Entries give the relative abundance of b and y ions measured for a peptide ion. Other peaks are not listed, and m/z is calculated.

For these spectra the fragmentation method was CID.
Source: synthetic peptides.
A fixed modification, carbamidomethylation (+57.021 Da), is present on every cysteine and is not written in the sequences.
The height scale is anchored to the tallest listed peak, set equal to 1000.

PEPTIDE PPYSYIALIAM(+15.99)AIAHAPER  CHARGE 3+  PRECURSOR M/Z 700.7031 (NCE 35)
201.111  4 y3²⁺
304.162  15 y2
305.159  114 y5²⁺
340.677  75 y6²⁺
358.176  68 b3
397.219  71 y7²⁺
401.214  415 y3
432.738  85 y8²⁺
445.208  54 b4
472.251  540 y4
506.256  82 y9²⁺
541.774  208 y10²⁺
598.316  107 y11²⁺
608.271  73 b5
609.310  758 y5
654.858  289 y12²⁺
680.347  1000 y6
690.377  148 y13²⁺
721.356  95 b6
746.919  187 y14²⁺
792.393  213 b7
793.432  381 y7
814.929  434 b15²⁺
828.451  184 y15²⁺
850.447  436 b16²⁺
864.469  307 y8
871.967  386 y16²⁺
898.974  21 b17²⁺
905.477  570 b8
953.498  437 y17²⁺
963.495  243 b18²⁺
1002.025  837 y18²⁺
1011.504  139 y9
1018.561  469 b9
1082.541  147 y10
1089.598  179 b10
1195.625  36 y11
1236.633  27 b11
1307.670  115 b12
1308.709  54 y12
1379.746  12 y13
1420.755  45 b13
1491.792  76 b14
1492.830  32 y14

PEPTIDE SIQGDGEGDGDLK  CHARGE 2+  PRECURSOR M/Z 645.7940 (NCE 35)
201.123  35 b2
260.197  69 y2
329.182  81 b3
367.172  2 y7²⁺
375.224  14 y3
386.203  20 b4
395.682  2 y8²⁺
432.245  47 y4
453.196  7 y9²⁺
501.230  65 b5
545.736  1000 y11²⁺
547.272  35 y5
558.252  8 b6
602.278  18 y12²⁺
604.294  161 y6
687.294  44 b7
733.336  41 y7
744.316  7 b8
790.358  149 y8
859.343  23 b9
905.385  61 y9
916.364  6 b10
962.406  455 y10
1031.391  54 b11
1090.465  157 y11
1144.475  30 b12

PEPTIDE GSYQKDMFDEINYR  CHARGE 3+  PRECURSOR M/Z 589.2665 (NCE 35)
175.119  25 y1
226.616  21 y3²⁺
283.158  51 y4²⁺
308.124  25 b3
338.182  175 y2
340.156  11 b6²⁺
347.680  27 y5²⁺
405.193  193 y6²⁺
405.676  193 b7²⁺
436.183  112 b4
452.225  1000 y3
478.727  111 y7²⁺
479.210  199 b8²⁺
536.724  311 b9²⁺
544.247  59 y8²⁺
564.278  126 b5
565.309  713 y4
601.245  261 b10²⁺
601.761  261 y9²⁺
657.787  245 b11²⁺
665.808  250 y10²⁺
679.305  61 b6
694.352  333 y5
714.809  132 b12²⁺
729.838  166 y11²⁺
809.379  472 y6
810.345  414 b7
811.369  374 y12²⁺
956.447  65 y7
957.413  190 b8
1072.440  71 b9
1201.483  82 b10
1202.515  52 y9

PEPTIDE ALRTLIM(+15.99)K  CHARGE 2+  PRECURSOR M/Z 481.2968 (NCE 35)
147.113  74 y1
185.128  32 b2
278.184  4 b5²⁺
294.148  247 y2
334.726  16 b6²⁺
341.230  74 b3
407.232  74 y3
408.244  60 b7²⁺
442.277  28 b4
445.778  17 y7²⁺
520.316  17 y4
555.361  203 b5
621.364  63 y5
668.445  1000 b6
777.465  40 y6
815.481  442 b7
890.549  1 y7

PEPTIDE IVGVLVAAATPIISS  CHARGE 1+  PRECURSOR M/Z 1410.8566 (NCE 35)
482.334  24 b5
516.303  39 y5
581.402  50 b6
617.350  34 y6
652.439  92 b7
688.388  16 y7
723.476  259 b8
759.425  62 y8
794.513  418 b9
830.462  92 y9
895.561  1000 b10
929.530  38 y10
992.614  44 b11
1042.614  32 y11
1105.698  376 b12
1141.683  7 y12
1198.704  61 y13
1218.782  790 b13
1297.773  47 y14
1305.814  547 b14

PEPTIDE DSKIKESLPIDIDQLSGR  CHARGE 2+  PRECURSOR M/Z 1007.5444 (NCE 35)
319.172  12 y3
331.161  13 b3
432.257  14 y4
444.245  90 b4
499.779  4 b9²⁺
556.322  2 b10²⁺
557.299  6 y10²⁺
560.315  196 y5
572.340  27 b5
657.357  5 y12²⁺
670.377  3 b12²⁺
675.342  58 y6
701.383  34 b6
785.925  30 y14²⁺
788.415  340 b7
788.426  340 y7
842.467  53 y15²⁺
848.462  11 b15²⁺
891.978  2 b16²⁺
901.499  312 b8
903.453  125 y8
906.515  66 y16²⁺
920.489  5 b17²⁺
998.552  18 b9
1016.537  19 y9
1111.636  54 b10
1113.590  1000 y10
1226.663  271 b11
1226.674  271 y11
1313.706  252 y12
1339.747  41 b12
1442.749  174 y13
1454.774  88 b13
1570.844  114 y14
1582.832  8 b14
1683.928  19 y15
1695.916  9 b15
1782.948  3 b16
1812.023  1 y16
1839.970  4 b17

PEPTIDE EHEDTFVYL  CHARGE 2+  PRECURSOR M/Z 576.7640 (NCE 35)
256.093  1 b4²⁺
267.109  6 b2
295.165  604 y2
306.617  1 b5²⁺
380.151  2 b6²⁺
394.234  41 y3
396.151  5 b3
429.685  60 b7²⁺
511.178  849 b4
511.217  849 b8²⁺
541.302  20 y4
612.226  17 b5
642.350  4 y5
757.377  3 y6
759.294  77 b6
858.363  1000 b7
886.419  3 y7
1021.426  210 b8
1023.478  7 y8

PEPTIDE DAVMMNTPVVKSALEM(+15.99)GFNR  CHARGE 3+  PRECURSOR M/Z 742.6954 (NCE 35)
247.130  3 y4²⁺
286.140  91 b3
289.162  23 y2
385.169  18 y6²⁺
417.180  61 b4
436.230  19 y3
441.711  42 y7²⁺
477.229  14 y8²⁺
493.252  75 y4
548.221  47 b5
584.793  60 y10²⁺
634.327  45 y11²⁺
637.318  30 b12²⁺
640.287  73 y5
662.264  43 b6
672.836  77 b13²⁺
729.378  83 b14²⁺
732.387  205 y13²⁺
763.311  56 b7
769.330  100 y6
782.911  166 y14²⁺
793.899  52 b15²⁺
839.933  354 y15²⁺
860.364  32 b8
867.417  103 b16²⁺
882.414  147 y7
895.928  32 b17²⁺
905.453  520 y16²⁺
953.451  31 y8
959.432  25 b9
969.462  46 b18²⁺
970.973  1000 y17²⁺
1020.507  89 y18²⁺
1026.484  67 b19²⁺
1040.483  49 y9
1056.026  13 y19²⁺
1058.501  45 b10
1168.578  5 y10
1186.596  7 b11
1267.646  2 y11
1273.628  6 b12
1344.665  9 b13
1366.715  1 y12
1457.749  4 b14
1463.767  1 y13
1586.792  1 b15

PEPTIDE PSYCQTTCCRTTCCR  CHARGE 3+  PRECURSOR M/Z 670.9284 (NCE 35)
248.094  1 y3²⁺
335.150  10 y2
348.155  40 b3
349.141  10 y5²⁺
427.192  34 y6²⁺
495.180  25 y3
507.207  67 y7²⁺
508.186  70 b4
587.223  125 y8²⁺
596.228  36 y4
636.245  75 b5
637.746  415 y9²⁺
657.755  44 b10²⁺
688.270  749 y10²⁺
697.276  65 y5
708.279  12 b11²⁺
737.292  20 b6
752.300  1000 y11²⁺
758.802  10 b12²⁺
838.340  21 b7
838.818  21 b13²⁺
853.377  4 y6
918.833  25 b14²⁺
998.371  7 b8
1013.407  3 y7
1158.401  4 b9
1173.438  1 y8
1274.486  1 y9
1314.502  1 b10
1516.598  1 b12